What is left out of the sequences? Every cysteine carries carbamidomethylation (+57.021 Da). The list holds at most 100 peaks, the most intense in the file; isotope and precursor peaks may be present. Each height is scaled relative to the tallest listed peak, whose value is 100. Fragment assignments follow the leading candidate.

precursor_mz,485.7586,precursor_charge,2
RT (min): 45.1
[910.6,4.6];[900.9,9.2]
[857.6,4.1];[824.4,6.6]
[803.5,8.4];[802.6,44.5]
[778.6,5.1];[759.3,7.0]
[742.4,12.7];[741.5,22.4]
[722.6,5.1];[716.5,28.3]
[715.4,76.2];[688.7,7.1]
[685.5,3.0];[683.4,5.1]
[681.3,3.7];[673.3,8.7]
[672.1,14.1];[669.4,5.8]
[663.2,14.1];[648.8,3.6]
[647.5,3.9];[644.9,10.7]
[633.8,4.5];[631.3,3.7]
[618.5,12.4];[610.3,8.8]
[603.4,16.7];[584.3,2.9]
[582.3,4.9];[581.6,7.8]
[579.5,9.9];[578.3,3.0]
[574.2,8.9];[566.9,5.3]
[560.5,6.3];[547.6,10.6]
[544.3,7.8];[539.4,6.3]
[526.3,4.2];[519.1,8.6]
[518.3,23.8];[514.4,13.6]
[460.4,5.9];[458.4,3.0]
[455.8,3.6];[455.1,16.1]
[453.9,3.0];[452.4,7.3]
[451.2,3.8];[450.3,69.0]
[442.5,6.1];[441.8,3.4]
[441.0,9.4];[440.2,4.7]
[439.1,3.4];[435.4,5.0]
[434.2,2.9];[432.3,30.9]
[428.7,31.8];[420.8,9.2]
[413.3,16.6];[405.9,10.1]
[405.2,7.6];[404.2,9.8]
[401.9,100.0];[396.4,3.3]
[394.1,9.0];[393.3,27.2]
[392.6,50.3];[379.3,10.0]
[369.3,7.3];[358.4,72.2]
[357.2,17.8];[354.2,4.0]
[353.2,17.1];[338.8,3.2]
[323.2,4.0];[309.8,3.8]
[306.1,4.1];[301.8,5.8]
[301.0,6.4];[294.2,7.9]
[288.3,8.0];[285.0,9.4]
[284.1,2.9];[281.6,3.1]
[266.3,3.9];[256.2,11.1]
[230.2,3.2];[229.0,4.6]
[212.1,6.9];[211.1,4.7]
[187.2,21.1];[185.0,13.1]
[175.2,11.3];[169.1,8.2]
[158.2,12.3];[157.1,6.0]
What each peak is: 169.1 [b2], 175.2 [y1], 256.2 [b3], 288.3 [y2], 353.2 [b4], 354.2 [b4 isotope], 357.2 [y3-18], 358.4 [y6^2], 401.9 [y7^2], 432.3 [y4], 450.3 [y8^2], 539.4 [b5], 578.3 [b6-18], 618.5 [y5], 683.4 [b7], 715.4 [y6], 716.5 [y6 isotope], 802.6 [y7], 803.5 [y7 isotope]
Likeliest peptide: APSPWGSIR
Posterior probability: 99%
Mods: none | Chemical formula: C44H67N13O12 | Calculated mass: 969.5032 Da | Precursor error: -0.6 ppm | Organism: Homo sapiens

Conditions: Sample origin: Homo sapiens. Conditions of this sample: material: blood plasma, immunodepleted of 14 abundant proteins. The protease here was trypsin. The instrument was LTQ Orbitrap Elite, and the fragmentation method was CID. The fragment scans are low resolution (about ±0.5 m/z).